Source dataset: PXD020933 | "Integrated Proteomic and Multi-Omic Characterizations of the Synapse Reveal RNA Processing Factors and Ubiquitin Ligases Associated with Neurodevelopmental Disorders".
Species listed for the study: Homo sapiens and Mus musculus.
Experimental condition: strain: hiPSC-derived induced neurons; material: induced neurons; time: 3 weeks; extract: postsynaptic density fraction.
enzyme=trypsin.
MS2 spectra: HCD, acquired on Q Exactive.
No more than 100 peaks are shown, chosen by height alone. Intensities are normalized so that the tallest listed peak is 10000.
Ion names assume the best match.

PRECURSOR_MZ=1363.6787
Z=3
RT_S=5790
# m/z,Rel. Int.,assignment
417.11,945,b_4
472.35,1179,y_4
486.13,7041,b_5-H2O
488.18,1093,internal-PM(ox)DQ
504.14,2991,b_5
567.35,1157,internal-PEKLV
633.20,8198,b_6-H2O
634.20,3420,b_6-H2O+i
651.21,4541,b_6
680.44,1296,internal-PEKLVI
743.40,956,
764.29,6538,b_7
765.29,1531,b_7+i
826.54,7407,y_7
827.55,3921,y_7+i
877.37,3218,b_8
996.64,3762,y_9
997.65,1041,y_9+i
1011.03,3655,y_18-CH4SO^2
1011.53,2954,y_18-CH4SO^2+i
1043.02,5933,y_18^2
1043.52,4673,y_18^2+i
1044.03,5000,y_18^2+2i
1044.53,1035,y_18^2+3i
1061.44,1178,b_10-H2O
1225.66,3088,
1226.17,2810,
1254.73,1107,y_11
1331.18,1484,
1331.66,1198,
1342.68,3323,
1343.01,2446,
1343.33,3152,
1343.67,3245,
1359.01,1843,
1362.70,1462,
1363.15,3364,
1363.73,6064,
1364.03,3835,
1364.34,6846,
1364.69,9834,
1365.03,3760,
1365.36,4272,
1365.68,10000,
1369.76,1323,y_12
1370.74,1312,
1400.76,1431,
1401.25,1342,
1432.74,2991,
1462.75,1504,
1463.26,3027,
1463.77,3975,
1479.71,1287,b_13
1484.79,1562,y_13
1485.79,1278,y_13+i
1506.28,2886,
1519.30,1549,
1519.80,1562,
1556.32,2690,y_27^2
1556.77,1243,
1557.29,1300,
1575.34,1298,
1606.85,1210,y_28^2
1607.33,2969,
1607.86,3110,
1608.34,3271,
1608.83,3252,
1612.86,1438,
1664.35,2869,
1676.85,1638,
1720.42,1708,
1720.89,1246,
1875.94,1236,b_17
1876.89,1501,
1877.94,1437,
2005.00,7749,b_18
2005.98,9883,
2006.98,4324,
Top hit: C(pyrocam)SEGSFLLTTFPRPVTVEPM(ox)DQLDDEEGLPEKLVIK, probability 35% or another sequence or form, probability 65%
Precursor neutral mass: 4088.014 Da